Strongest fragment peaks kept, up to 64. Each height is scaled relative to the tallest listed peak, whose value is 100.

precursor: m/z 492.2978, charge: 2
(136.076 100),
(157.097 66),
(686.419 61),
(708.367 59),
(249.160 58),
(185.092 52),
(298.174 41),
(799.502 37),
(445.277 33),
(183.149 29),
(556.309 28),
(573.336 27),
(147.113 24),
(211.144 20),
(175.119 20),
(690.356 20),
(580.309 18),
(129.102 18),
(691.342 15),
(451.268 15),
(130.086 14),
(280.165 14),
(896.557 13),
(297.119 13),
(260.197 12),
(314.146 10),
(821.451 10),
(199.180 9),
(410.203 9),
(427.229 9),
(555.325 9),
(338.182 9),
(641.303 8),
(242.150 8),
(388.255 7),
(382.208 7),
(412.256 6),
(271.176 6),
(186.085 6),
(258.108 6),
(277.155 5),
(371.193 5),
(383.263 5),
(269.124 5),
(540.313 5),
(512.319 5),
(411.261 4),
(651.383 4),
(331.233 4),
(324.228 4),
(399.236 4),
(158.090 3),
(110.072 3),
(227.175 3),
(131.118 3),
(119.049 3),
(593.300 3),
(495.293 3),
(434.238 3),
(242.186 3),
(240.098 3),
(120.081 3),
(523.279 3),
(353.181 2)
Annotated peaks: 147.113 (y1 +K), 260.197 (y2 +L), 331.233 (y3 +A), 388.255 (y4 +G), 445.277 (y5 +G), 573.336 (y6 +Q), 686.419 (y7 +L), 799.502 (y8 +L), 896.557 (y9 +P), 185.092 (b2 +SP), 298.174 (b3 +L), 411.261 (b4 +L), 129.102 (y1-18), 130.086 (y1-17), 242.186 (y2-18), 556.309 (y6-17), 280.165 (b3-18), 157.097 (a2), 383.263 (a4), 183.149 (PL-28 internal), 186.085 (QG internal), 199.180 (LL-28 internal), 211.144 (PL internal), 227.175 (LL internal), 242.150 (LQ internal), 314.146 (QGGA internal), 324.228 (PLL internal), 412.256 (LLQG internal)
Assignment: SPLLQGGALK (0.99)
Modified residues: none
Elemental formula: C44H78N12O13
Monoisotopic mass: 982.5811 Da
Matched intensity: 55%
Bonds covered: 9 of 9
Observed mass: 982.581 Da
Order not shown by the fragments: none

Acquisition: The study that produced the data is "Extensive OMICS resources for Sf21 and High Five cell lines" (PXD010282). The study's record names Spodoptera frugiperda and Trichoplusia ni. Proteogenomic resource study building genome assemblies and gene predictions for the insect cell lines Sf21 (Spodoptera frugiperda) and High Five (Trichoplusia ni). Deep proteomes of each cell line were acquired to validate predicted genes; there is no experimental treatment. Experimental condition: strain: Sf21; material: cells; extract: tryptic peptides, high pH reversed-phase prefractionated; method: MaxQuant Andromeda peak list, HCD FTMS. Digestion was done with trypsin. Processing: isotope clusters collapsed and converted to charge 1; other peaks left as measured.